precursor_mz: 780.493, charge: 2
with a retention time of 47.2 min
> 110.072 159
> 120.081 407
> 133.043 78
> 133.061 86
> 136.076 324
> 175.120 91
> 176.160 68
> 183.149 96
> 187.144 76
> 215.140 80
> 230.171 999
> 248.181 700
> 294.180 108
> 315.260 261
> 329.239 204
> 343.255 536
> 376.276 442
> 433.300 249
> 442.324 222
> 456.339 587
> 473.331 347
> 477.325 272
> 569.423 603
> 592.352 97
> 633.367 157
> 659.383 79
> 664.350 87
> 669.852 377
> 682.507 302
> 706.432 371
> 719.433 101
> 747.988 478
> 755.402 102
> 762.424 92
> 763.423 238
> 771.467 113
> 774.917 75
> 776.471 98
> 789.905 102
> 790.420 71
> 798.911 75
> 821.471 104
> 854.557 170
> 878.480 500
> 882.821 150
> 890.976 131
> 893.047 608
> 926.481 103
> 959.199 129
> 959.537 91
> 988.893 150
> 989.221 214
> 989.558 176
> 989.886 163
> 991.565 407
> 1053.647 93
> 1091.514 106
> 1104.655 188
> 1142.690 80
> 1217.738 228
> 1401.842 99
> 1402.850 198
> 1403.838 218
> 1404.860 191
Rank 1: [TMT6plex]-ILIIGN[Deamidated]SSVGK[TMT6plex] (0.35); [TMT6plex]-LLIIGN[Deamidated]SSVGK[TMT6plex] (0.30); [TMT6plex]-LLLIGN[Deamidated]SSVGK[TMT6plex] (0.30)
Mass alone cannot separate the I and L versions.
Measured neutral mass: 1558.971 Da
Matched peaks (top candidate):
230.171: cleaved tag
315.260: a1+
343.255: b1+
376.276: y1+
433.300: y2+
456.339: b2+
569.423: b3+
682.507: b4+
706.432: y5+
854.557: b6+
878.480: y7+
991.565: y8+
1104.655: y9+
1217.738: y10+

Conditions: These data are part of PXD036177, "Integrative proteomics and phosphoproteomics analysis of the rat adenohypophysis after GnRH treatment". Organism(s): Rattus norvegicus. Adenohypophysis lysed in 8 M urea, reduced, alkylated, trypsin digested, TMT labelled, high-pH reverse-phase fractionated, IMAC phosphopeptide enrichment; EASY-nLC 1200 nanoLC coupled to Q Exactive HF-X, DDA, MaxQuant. Sample conditions: material: adenohypophysis; multiplexed conditions: negative control and GnRH (gonadorelin) treated. Protein digestion was performed with trypsin. Ions fragmented via HCD.